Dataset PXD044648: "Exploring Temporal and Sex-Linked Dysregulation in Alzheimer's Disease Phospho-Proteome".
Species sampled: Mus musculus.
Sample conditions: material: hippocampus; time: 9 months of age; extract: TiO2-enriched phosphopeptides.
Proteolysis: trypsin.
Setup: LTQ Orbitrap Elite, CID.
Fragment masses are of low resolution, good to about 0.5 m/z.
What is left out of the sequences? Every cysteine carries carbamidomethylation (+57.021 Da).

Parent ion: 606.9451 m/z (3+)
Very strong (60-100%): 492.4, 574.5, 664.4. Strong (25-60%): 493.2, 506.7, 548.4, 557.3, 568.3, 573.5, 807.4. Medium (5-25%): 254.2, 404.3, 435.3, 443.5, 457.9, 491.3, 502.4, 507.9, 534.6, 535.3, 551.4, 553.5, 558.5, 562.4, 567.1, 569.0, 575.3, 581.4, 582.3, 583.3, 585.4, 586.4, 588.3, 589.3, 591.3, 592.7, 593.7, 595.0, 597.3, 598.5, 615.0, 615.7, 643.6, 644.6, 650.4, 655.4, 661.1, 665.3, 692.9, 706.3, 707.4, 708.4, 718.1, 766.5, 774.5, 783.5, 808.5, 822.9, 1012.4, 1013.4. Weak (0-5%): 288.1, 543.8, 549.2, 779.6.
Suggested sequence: RPS(+79.97)VDT(+79.97)PVTDVGFLR [99%]
PTMs: phosphorylation on S3 and phosphorylation on T6
Formula: C73H121N21O29P2
Calculated mass: 1817.8114 Da
Precursor mass error: +1.1 ppm
Bonds covered: 9 of 14
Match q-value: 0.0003
From protein: Brain-enriched guanylate kinase-associated protein (Begain, Q68EF6)
Taxon: Mus musculus
Observed mass: 1817.813 Da
Fragment annotation: 288.1 y2 +LR, 435.3 y3 +F, 492.4 y4 +G, 591.3 y5 +V, 706.3 y6 +D, 807.4 y7 +T, 404.3 y7^2+, 502.4 y9^2+ +PV, 650.4 y11^2+ +DT(+79.97), 254.2 b2 +RP, 1012.4 b8, 506.7 b8^2+, 557.3 b9^2+ +T, 664.4 b11^2+ +DV, 692.9 b12^2+ +G, 766.5 b13^2+ +F, 543.8 y10-H3PO4^2+, 457.9 b8-H3PO4^2+, 548.4 b9-H2O^2+, 655.4 b11-H2O^2+, 643.6 b12-H3PO4^2+, 615.0 b10^2+ or b11-H3PO4^2+, 822.9 b14^2+ or y14-H2O^2+, 574.5 precursor-H3PO4^3+, 493.2 y4 13C, 707.4 y6 13C, 808.5 y7 13C, 1013.4 b8 13C